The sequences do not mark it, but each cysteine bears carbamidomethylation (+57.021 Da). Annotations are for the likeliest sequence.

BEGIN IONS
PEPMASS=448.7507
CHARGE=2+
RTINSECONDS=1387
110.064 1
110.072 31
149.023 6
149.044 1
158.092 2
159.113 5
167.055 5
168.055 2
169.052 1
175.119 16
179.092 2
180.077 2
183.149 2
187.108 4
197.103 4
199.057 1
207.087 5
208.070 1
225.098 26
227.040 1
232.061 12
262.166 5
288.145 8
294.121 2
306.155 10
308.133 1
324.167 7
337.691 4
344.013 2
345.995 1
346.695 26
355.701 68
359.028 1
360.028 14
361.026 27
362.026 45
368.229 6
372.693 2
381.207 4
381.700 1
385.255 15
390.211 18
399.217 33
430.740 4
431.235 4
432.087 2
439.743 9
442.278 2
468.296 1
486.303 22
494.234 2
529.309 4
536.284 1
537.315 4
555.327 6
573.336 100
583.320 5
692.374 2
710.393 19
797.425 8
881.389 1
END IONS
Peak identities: 110.072 is imm(H), 158.092 is y1-NH3, 159.113 is a2, 175.119 is y1, 187.108 is b2, 197.103 is int(SH-CO), 207.087 is int(SH-H2O), 225.098 is int(SH), 306.155 is b3-H2O, 324.167 is b3, 346.695 is y6-H2O 2+, 355.701 is y6 2+, 368.229 is y3-NH3, 385.255 is y3, 390.211 is y7-H2O 2+, 399.217 is y7 2+, 439.743 is parent-H2O 2+, 468.296 is y4-H2O, 486.303 is y4, 494.234 is b5-H2O, 555.327 is y5-H2O, 573.336 is y5, 710.393 is y6, 797.425 is y7
Possible identities:
1. VSHSTPIR | very strong, 99%
Modified residues: none
Monoisotopic mass: 895.4876 Da
Bonds covered: 6 of 7
Source protein: Testis-specific Y-encoded-like protein 2 (TSPYL2, Q9H2G4)
Neutral mass: 895.487 Da

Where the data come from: This one is from Homo sapiens. Fragmentation used: HCD.